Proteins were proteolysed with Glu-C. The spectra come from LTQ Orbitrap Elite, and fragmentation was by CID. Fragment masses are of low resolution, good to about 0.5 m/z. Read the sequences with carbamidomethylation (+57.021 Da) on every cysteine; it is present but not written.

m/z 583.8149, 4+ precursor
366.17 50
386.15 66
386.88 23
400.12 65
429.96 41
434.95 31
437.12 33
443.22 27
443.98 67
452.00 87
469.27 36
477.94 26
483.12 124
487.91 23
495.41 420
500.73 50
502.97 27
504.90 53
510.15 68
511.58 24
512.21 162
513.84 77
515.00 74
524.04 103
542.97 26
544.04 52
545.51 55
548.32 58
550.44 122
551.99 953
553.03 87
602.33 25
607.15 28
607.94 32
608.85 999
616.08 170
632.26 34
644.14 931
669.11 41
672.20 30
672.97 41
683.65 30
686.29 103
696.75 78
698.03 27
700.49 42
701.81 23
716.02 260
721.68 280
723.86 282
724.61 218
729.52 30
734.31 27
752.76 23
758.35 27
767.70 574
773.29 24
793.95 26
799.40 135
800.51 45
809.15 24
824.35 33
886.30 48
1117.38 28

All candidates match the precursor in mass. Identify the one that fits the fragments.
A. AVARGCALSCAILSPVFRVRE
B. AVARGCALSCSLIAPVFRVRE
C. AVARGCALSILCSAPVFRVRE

A: AVARGCALSCAILSPVFRVRE.

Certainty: firm, 99%
Peak annotations: 452.00 (y7^2), 483.12 (y12^3), 495.41 (y8^2), 512.21 (y13^3), 524.04 (b10^2), 550.44 (b11-18^2), 551.99 (y9^2), 608.85 (y10^2), 616.08 (b12^2), 644.14 (y11^2), 686.29 (b7), 716.02 (b14^2), 721.68 (y19^3), 723.86 (y12^2), 767.70 (y13^2), 799.40 (b8), 800.51 (b8 13C), 1117.38 (b11)